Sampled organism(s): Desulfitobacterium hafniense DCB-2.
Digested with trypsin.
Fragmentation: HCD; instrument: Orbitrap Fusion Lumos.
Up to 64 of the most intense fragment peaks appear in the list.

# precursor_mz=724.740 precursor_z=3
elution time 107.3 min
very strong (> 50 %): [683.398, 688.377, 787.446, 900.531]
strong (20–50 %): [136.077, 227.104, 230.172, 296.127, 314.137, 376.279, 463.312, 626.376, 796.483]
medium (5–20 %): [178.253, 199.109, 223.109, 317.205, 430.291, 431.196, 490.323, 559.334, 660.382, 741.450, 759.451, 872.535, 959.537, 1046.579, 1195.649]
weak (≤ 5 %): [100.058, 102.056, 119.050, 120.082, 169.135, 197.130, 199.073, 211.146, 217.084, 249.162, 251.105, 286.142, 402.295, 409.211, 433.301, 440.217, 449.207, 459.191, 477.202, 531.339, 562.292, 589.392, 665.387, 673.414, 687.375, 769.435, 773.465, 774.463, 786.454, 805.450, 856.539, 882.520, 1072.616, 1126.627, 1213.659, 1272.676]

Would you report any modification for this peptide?
Yes, the peptide has a TMT 6/10/11-plex tag on the N-terminus and a TMT 6/10/11-plex tag on K15.

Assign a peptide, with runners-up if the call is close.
{"[TMT6plex]-SLEEVLPESYLGYSK[TMT6plex]": "confident"}

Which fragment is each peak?
- y1 +K[TMT6plex], 376.279
- y2 +S, 463.312
- y3 +Y, 626.376
- y4 +G, 683.398
- y5 +L, 796.483
- y7 +SY, 1046.579
- y9 +PE, 1272.676
- b1 +[TMT6plex]-S, 317.205
- b2 +L, 430.291
- b3 +E, 559.334
- b4 +E, 688.377
- b5 +V, 787.446
- b6 +L, 900.531
- b8 +PE, 1126.627
- b9 +S, 1213.659
- y4-H2O, 665.387
- b5-H2O, 769.435
- b6-H2O, 882.520
- b9-H2O, 1195.649
- a2, 402.295
- a3, 531.339
- a4, 660.382
- a5, 759.451
- a6, 872.535
- int ES-H2O, 199.073
- int PE-CO, 199.109
- int LP, 211.146
- int ES, 217.084
- int SY-CO, 223.109
- int PE, 227.104
- int SY, 251.105
- int PES-H2O, 296.127
- int PES, 314.137
- int PESY, 477.202
- imm(E), 102.056
- imm(Y), 136.077
- intact tag, 230.172